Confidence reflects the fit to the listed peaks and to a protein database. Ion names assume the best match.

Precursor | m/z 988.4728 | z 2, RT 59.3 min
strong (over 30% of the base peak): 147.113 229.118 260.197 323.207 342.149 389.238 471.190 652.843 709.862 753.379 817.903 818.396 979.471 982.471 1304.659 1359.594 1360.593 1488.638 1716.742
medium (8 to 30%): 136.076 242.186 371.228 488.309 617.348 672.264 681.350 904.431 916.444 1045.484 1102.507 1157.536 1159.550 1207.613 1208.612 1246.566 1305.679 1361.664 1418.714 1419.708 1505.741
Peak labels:
imm Y	136.076
y1	147.113
int VE	229.118
y2-H2O	242.186
y2	260.197
int PPK	323.207
b3	342.149
y3-H2O	371.228
y3	389.238
b4	471.190
y4	488.309
y5	617.348
y11^2	652.843
b7	672.264
y12^2	681.350
y13^2	709.862
y14^2	753.379
y15^2	817.903
p-H2O^2	979.471
y8	982.471
b11	1157.536
y10	1207.613
y10 M+1	1208.612
y11	1304.659
b13	1359.594
b13 M+1	1360.593
y13	1418.714
b14	1488.638
y14	1505.741
b16	1716.742
Best hit: C(pyrocam)VVESGGPPKYSDEVELK
Conf.: 70%
Also possible: none
Observed mass: 1974.931 Da

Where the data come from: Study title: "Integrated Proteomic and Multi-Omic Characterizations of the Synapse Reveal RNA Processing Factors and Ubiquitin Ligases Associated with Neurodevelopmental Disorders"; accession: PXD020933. Species in the dataset: Homo sapiens and Mus musculus. PSD fractionation (sucrose/Triton/deoxycholate) or antibody immunoprecipitation from cortex lysate; SDS-PAGE, gel slices trypsin-digested, peptides extracted, stage-tip desalting; nanoLC (EASY-nLC1200) on Q Exactive Plus Orbitrap. Conditions of this sample: strain: hiPSC-derived induced neurons; material: induced neurons; time: 3 weeks; extract: postsynaptic density fraction. Digestion was done with trypsin. Tandem mass spectra were obtained by HCD.